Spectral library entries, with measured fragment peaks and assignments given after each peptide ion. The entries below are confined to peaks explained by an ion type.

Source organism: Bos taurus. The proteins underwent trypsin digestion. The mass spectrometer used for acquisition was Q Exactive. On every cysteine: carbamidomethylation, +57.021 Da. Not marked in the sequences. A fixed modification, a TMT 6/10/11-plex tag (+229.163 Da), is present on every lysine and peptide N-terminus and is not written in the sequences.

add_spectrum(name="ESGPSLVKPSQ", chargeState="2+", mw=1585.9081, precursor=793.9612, mz=[147.076, 230.170, 234.109, 331.162, 331.218, 359.213, 418.249, 446.245, 475.273, 503.265, 628.885, 659.351, 677.410, 687.349, 688.426, 720.928, 772.441, 782.425, 785.455, 787.489, 800.433, 899.504, 1084.664, 1141.670, 1228.720, 1256.760], intensity=[4, 100, 5, 9, 13, 21, 3, 10, 2, 10, 34, 2, 3, 8, 14, 7, 7, 4, 11, 5, 13, 14, 5, 3, 6, 3], assignment=["y1", "whole tag", "y2", "y3", "a1", "b1", "a2", "b2", "a3", "b3", "b8^2+", "a5", "b9^2+", "b5", "y4", "b10^2+", "a6", "b6-H2O", "prec-NH3^2+", "y5", "b6", "b7", "y8", "y9", "y10", "b8"])
Probability correct: 0.99

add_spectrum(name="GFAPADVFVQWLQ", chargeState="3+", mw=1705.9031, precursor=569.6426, mz=[101.071, 120.081, 141.103, 147.076, 159.092, 169.096, 187.107, 215.103, 219.149, 228.134, 230.170, 247.144, 260.160, 272.175, 284.124, 287.149, 287.192, 300.171, 315.143, 375.204, 406.265, 414.213, 428.231, 434.259, 477.301, 505.296, 645.391, 673.380, 788.414, 887.478, 1034.540, 1133.610], intensity=[19, 100, 2, 52, 44, 4, 6, 2, 12, 18, 16, 9, 9, 7, 26, 6, 5, 4, 4, 10, 7, 3, 4, 25, 8, 60, 3, 6, 79, 21, 8, 4], assignment=["immonium Q", "immonium F", "int AP-CO", "y1", "immonium W", "int AP", "int DV-CO", "int DV", "int VF-CO", "int VQ", "whole tag", "int VF", "y2", "int WL-CO", "int PAD", "int QW-CO", "b1", "int WL", "int QW", "int FVQ", "a2", "int VQW", "y3-H2O", "b2", "a3", "b3", "a5", "b5", "b6", "b7", "b8", "b9"])
Probability correct: 0.99

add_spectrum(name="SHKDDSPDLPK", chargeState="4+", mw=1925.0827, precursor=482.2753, mz=[110.072, 185.092, 213.087, 227.634, 230.170, 237.168, 289.207, 300.120, 309.520, 317.203, 326.172, 347.862, 376.275, 376.872, 406.265, 447.567, 463.777, 473.329, 477.771, 478.024, 521.290, 555.802, 564.806, 661.842, 670.845, 727.387], intensity=[50, 4, 17, 5, 100, 45, 3, 4, 5, 5, 3, 14, 69, 12, 5, 9, 14, 90, 4, 3, 54, 10, 27, 6, 70, 4], assignment=["immonium H", "int SP", "int PD", "b2^2+", "whole tag", "y2^2+", "a1", "int DSP", "b4^3+", "b1", "int PDL", "b5^3+", "y1", "b6^3+", "b3^2+", "b8^3+", "b4^2+", "y2", "prec-H2O^4+", "prec-NH3^4+", "b5^2+", "b6-H2O^2+", "b6^2+", "b8-H2O^2+", "b8^2+", "b9^2+"])
Probability correct: 0.99

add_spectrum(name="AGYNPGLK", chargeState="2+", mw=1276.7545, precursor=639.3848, mz=[136.076, 230.170, 273.212, 301.208, 330.234, 358.229, 376.275, 489.361, 493.301, 521.293, 528.373, 529.353, 546.381, 607.337, 630.874, 635.335, 643.434, 761.415, 789.407, 874.501, 902.493, 977.564], intensity=[10, 100, 6, 7, 2, 5, 34, 8, 3, 4, 3, 4, 3, 11, 10, 7, 11, 2, 6, 2, 4, 2], assignment=["immonium Y", "whole tag", "a1", "b1", "a2", "b2", "y1", "y2", "a3", "b3", "y3-H2O", "y3-NH3", "y3", "a4", "prec-NH3^2+", "b4", "y4", "a6", "b6", "a7", "b7", "y7"])
Probability correct: 0.99